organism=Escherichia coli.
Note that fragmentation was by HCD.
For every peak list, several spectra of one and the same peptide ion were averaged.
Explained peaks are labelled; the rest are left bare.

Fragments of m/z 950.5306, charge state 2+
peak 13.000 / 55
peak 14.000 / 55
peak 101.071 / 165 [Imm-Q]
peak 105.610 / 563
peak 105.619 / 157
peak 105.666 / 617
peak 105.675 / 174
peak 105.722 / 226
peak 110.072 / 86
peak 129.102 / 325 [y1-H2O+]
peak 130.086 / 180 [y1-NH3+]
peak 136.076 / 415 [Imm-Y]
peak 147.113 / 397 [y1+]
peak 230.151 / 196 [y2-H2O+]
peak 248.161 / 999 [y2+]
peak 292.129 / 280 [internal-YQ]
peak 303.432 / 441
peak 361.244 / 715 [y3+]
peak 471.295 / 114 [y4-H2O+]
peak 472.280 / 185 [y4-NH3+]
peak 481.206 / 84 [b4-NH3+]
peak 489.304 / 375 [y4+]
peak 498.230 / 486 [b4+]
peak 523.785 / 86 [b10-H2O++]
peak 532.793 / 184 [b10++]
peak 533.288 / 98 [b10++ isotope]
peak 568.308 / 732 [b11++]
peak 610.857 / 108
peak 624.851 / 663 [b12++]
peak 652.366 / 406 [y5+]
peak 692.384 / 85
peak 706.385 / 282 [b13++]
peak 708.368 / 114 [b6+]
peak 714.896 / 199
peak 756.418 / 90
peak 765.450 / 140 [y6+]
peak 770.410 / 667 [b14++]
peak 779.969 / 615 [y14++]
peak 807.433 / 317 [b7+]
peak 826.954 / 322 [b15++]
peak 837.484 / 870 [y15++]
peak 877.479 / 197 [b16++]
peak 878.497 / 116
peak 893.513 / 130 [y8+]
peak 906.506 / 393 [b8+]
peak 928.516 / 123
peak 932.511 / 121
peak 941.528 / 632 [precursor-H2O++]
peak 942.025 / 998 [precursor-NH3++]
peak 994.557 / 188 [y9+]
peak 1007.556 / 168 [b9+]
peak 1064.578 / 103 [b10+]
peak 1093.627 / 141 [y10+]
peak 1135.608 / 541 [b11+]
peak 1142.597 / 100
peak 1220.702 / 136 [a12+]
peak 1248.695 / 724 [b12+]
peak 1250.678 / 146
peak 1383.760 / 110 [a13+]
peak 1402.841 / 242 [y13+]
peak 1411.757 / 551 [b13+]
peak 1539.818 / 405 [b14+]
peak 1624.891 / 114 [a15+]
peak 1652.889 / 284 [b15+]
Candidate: PEDRPIVVTGALYQLTK (confidence 99%)
Chemical formula: C86H142N22O26
Explained intensity: 83%